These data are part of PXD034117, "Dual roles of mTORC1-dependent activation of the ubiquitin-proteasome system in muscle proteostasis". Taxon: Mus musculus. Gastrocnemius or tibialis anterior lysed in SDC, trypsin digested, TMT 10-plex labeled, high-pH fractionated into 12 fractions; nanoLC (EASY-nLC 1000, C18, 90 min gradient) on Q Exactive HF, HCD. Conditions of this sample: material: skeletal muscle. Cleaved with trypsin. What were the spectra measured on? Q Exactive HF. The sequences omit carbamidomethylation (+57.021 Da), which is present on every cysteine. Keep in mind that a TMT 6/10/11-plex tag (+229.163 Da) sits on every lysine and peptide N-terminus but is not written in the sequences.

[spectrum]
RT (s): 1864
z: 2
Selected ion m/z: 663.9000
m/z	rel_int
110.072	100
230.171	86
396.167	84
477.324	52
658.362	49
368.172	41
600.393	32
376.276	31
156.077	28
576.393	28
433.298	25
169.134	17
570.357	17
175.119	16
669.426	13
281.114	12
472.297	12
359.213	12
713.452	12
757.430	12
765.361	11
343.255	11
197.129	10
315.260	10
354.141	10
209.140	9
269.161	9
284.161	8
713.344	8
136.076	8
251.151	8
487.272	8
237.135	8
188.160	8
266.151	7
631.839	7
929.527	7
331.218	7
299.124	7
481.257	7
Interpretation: LEADVHGK
Match probability: 0.90
Modifications: only the fixed ones
Elemental formula: C53[13C]8H101N13[15N]2O17
Calculated monoisotopic mass: 1325.7709 Da
Precursor mass error: +11.0 ppm
Intensity explained: 43%
Measured neutral mass: 1325.785 Da
Order not fixed by the main ion series: A3-D4
Peak assignments: 110.07 [Imm-H], 230.17 [tag ion], 658.36 [b4], 376.28 [y1], 433.30 [y2], 570.36 [y3], 669.43 [y4], 472.30 [b2], 757.43 [b5], 343.26 [b1], 315.26 [a1]